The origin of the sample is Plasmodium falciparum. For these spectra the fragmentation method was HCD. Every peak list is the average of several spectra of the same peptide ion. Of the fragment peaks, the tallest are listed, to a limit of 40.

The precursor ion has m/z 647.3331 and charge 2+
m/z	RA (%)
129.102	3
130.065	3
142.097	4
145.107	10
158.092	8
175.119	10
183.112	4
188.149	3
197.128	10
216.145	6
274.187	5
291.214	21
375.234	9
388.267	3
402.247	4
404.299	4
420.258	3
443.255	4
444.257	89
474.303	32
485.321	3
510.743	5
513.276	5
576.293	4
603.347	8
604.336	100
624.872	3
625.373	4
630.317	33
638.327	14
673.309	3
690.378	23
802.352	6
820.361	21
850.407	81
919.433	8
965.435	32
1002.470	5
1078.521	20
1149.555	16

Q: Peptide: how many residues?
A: 10 residues in total.

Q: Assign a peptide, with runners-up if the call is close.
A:
1. [+144.1021]-ALDC[+57.0215]SEVTVR: 99%

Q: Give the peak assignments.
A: {"y1": 175.119, "y2": 274.187, "y3": 375.234, "y4": 474.303, "y5": 603.347, "y6": 690.378, "y7": 850.407, "y8": 965.435, "y9": 1078.521, "b1": 216.145, "b3": 444.257, "b6": 820.361, "b7": 919.433, "y1-NH3": 158.092, "b5-H2O": 673.309, "b6-H2O": 802.352, "b8-H2O": 1002.470, "a1": 188.149, "parent-H2O²⁺": 638.327, "cleaved tag": 145.107}

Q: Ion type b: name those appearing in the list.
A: b1, b3, b6 and b7.

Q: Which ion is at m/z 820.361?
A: The ion b6 gives the peak at m/z 820.361; it corresponds to the first 6 residues (ALDCSE), charge 1+.